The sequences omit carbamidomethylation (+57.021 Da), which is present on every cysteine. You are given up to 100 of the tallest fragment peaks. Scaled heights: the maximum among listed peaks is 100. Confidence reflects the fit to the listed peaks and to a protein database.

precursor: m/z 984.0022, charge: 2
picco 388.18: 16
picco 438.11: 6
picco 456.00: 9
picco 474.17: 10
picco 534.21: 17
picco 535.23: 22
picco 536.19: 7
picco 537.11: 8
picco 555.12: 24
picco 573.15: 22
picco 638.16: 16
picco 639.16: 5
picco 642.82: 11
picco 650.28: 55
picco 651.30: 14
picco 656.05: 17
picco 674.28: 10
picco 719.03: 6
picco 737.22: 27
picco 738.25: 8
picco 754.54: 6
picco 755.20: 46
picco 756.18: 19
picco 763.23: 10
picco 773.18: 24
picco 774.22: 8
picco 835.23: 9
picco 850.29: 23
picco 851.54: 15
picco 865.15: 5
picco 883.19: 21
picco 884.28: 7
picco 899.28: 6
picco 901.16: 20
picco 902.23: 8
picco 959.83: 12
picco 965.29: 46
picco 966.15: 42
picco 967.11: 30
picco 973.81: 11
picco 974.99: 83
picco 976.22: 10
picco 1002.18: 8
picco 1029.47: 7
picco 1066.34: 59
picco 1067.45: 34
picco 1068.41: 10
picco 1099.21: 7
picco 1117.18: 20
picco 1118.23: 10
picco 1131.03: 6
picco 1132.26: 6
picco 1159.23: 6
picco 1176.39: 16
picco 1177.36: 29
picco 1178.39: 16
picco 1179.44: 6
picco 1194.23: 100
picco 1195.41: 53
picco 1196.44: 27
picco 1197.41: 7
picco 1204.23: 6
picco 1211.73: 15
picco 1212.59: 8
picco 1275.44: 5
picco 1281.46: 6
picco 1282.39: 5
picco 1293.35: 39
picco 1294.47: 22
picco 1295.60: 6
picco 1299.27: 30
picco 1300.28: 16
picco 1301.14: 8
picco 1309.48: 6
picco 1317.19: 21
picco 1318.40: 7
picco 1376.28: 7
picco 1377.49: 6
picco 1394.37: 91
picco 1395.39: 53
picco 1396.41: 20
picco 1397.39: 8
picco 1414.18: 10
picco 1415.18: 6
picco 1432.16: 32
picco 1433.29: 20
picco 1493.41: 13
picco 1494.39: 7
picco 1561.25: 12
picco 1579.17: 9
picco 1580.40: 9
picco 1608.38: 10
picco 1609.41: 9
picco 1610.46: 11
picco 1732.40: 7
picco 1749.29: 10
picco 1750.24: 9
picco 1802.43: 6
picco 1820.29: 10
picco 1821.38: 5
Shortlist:
1. TGSIDVTVQTDSIDFGLAK [secure, 99%]
Molecular formula: C85H139N21O32; Monoisotopic mass: 1965.9895 Da; Precursor mass error: +0.2 ppm; Bonds covered: 12 of 18; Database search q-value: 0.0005
Interpreted peaks: 388.18 y4, 456.00 b5-H2O, 474.17 b5, 535.23 y5, 536.19 y5 13C, 555.12 b6-H2O, 573.15 b6, 650.28 y6, 651.30 y6 13C, 656.05 b7-H2O, 674.28 b7, 755.20 b8-H2O, 756.18 b8-H2O 13C, 763.23 y7, 773.18 b8, 774.22 b8 13C, 850.29 y8, 883.19 b9-H2O, 901.16 b9, 902.23 b9 13C, 965.29 y9, 974.99 prec-H2O++, 1002.18 b10, 1066.34 y10, 1067.45 y10 13C, 1099.21 b11-H2O, 1117.18 b11, 1118.23 b11 13C, 1176.39 y11-H2O or a12, 1177.36 y11-NH3, 1178.39 y11-NH3 13C, 1194.23 y11, 1195.41 y11 13C, 1204.23 b12, 1275.44 y12-H2O, 1293.35 y12, 1294.47 y12 13C, 1394.37 y13, 1395.39 y13 13C, 1493.41 y14, 1494.39 y14 13C, 1608.38 y15, 1609.41 y15 13C

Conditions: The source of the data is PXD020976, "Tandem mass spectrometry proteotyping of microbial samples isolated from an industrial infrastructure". Cell pellets lysed in LDS buffer with bead-beating, short SDS-PAGE migration, in-gel trypsin digestion, nanoLC C18 gradient, LTQ-Orbitrap XL MS/MS. The protein sample was treated with trypsin for digestion. Fragments were measured at unit resolution, so match them within 0.5 m/z.